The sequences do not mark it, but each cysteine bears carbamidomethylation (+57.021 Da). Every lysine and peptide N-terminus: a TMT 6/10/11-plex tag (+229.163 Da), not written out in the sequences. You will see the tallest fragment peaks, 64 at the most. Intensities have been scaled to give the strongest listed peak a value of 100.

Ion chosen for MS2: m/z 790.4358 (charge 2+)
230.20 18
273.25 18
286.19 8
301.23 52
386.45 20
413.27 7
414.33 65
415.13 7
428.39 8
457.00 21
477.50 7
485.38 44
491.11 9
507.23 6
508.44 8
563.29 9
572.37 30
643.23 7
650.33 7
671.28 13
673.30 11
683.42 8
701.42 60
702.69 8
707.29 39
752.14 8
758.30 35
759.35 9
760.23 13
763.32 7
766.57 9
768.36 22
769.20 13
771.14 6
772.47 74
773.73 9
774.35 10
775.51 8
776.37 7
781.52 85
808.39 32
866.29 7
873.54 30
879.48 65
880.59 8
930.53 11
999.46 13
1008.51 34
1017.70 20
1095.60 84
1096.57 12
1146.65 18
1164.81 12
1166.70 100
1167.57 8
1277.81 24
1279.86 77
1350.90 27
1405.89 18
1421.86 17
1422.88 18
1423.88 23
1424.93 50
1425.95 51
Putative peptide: ALASEATGSFIQR
ID confidence: very high
Molecular formula: C66[13C]4H115N18[15N]O22
Intensity explained: 68%
Cleavages seen: 11 of 12
Observed mass: 1578.857 Da
Order not fixed by the main ion series: F10-I11
Annotated peaks:
- 1166.70: y(11)
- 781.52: p-18(2+)
- 1095.60: y(10)
- 1279.86: y(12)
- 772.47: b(6)
- 414.33: b(2)
- 879.48: y(8)
- 701.42: b(5)
- 301.23: b(1)
- 485.38: b(3)
- 707.29: y(6)
- 1008.51: y(9)
- 808.39: y(7)
- 873.54: b(7)
- 572.37: b(4)
- 1277.81: b(11)
- 386.45: a(2)
- 1017.70: b(9)
- 273.25: a(1)
- 1146.65: b(10)-18
- 1405.89: b(12)
- 1096.57: y(10) M+1
- 930.53: b(8)
- 563.29: y(4)
- 683.42: b(5)-18
- 880.59: y(8) M+1
- 1167.57: y(11) M+1
- 286.19: y(2)-17
- 415.13: b(2) M+1
- 650.33: y(5)

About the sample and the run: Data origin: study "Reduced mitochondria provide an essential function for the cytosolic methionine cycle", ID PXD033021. The specimen is from Paratrimastix pyriformis. Enzyme: trypsin. MS instrument: Orbitrap Fusion | fragmentation: CID. Fragments were measured at unit resolution, so match them within 0.5 m/z.